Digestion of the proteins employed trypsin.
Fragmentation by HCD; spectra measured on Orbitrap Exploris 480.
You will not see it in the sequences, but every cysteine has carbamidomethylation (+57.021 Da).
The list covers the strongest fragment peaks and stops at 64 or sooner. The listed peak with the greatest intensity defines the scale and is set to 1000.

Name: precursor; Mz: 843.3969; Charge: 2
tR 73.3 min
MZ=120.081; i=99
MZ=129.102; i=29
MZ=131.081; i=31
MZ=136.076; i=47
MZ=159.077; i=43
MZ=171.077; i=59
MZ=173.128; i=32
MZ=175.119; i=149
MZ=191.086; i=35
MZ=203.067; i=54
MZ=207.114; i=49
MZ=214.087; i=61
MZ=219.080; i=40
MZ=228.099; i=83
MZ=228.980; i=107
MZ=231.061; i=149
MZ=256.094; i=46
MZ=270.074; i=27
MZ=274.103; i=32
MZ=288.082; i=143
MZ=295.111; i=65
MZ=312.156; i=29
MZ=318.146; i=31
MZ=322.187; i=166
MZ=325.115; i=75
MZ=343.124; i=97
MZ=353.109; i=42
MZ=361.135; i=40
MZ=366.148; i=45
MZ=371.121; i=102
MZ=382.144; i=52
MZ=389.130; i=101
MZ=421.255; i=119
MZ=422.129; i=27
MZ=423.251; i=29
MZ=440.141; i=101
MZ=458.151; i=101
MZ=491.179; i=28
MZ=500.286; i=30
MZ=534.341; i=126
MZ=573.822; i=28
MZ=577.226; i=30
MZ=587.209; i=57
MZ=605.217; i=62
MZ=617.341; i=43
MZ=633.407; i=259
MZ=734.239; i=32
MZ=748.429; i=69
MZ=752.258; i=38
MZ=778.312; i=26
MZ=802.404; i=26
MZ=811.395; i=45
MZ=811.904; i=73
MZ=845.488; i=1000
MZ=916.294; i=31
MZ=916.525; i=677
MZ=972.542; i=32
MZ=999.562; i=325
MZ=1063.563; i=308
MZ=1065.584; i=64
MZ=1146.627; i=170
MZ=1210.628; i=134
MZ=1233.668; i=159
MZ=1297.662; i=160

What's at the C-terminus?
Arginine [R].

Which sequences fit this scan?
EDGSSFM(ox)APDVLVFR
Confidence: 99%

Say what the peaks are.
845.488: y7, 916.525: y8, 999.562: y9-CH4SO, 1063.563: y9, 633.407: y5, 1146.627: y10-CH4SO, 322.187: y2, 1297.662: y11, 1233.668: y11-CH4SO, 175.119: y1, 1210.628: y10, 534.341: y4, 421.255: y3, 371.121: b4-H2O, 458.151: b5-H2O, 389.130: b4, 120.081: F immonium, 811.904: parent-CH4SO^2+ 13C, 748.429: y6, 295.111: int. FM(ox), 605.217: b6-H2O, 382.144: int. SFM(ox), 366.148: int. FM(ox)A, 811.395: parent-CH4SO^2+, 361.135: a4, 219.080: int. M(ox)A, 752.258: b7-H2O, 191.086: int. M(ox)A-CO, 274.103: a3, 423.251: y7^2+, 312.156: int. PDV

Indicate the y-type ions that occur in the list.
y1, y2, y3, y4, y5, y6, y7, y8, y9, y10 and y11.

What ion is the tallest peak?
Peak at m/z 845.488, assigned y7: the last 7 residues (PDVLVFR), charge 1+.

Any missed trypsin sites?
No, none.